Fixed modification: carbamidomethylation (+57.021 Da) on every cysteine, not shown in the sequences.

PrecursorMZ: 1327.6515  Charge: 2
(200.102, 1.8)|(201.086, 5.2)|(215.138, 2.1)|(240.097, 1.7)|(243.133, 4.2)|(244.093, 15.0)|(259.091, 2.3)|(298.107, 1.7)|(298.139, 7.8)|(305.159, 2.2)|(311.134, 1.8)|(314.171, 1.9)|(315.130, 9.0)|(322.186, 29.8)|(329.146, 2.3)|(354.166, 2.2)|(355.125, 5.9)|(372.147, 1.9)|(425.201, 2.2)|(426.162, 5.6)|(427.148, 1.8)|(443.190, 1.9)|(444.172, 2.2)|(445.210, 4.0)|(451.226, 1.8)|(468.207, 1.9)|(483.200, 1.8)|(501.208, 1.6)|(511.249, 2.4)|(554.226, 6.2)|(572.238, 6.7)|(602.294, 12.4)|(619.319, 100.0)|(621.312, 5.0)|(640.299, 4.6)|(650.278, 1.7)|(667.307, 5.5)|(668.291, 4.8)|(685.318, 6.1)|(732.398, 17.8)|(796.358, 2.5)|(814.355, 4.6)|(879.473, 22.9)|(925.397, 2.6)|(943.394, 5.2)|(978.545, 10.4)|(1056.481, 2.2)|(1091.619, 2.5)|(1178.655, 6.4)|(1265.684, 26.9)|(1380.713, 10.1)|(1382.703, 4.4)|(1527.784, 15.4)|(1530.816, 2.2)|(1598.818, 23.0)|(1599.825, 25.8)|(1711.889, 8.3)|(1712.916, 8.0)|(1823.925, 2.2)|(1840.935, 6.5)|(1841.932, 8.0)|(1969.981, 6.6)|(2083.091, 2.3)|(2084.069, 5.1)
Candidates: {"GADQAELEEIAFDSSLVFIPAEFR": "99%"}
Theoretical neutral mass: 2653.2912 Da
Bonds covered: 19 of 23
Source protein: Collagen alpha-3(VI) chain (COL6A3, P12111)
Organism: Homo sapiens
Neutral mass: 2653.288 Da
Peaks accounted for:
mz,ion
200.102,int. QA
201.086,int. AE
215.138,int. EL-CO
243.133,int. EL
244.093,b3+
259.091,int. EE
298.139,int. PAE
305.159,y2-NH3+
311.134,int. QAE-H2O
314.171,int. AEL
315.130,int. ADQ
322.186,y2+
329.146,int. QAE
355.125,b4-NH3+
372.147,b4+
426.162,b5-NH3+
443.190,b5+
444.172,int. DQAE
445.210,int. PAEF
451.226,y3+
554.226,b6-H2O+
572.238,b6+
602.294,y5-NH3+
619.319,y5+
667.307,b7-H2O+
668.291,b7-NH3+
685.318,b7+
732.398,y6+
796.358,b8-H2O+
814.355,b8+
879.473,y7+
925.397,b9-H2O+
943.394,b9+
978.545,y8+
1056.481,b10+
1091.619,y9+
1178.655,y10+
1265.684,y11+
1380.713,y12+
1527.784,y13+
1598.818,y14+
1599.825,y14+ isotope
1711.889,y15+
1823.925,y16-NH3+
1840.935,y16+
1841.932,y16+ isotope
1969.981,y17+
2083.091,y18+

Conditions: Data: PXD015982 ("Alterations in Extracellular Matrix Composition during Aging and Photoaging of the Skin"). This sample is of Homo sapiens origin. Peptides were generated by digestion with trypsin. The mass spectrometer used for acquisition was LTQ Orbitrap Velos.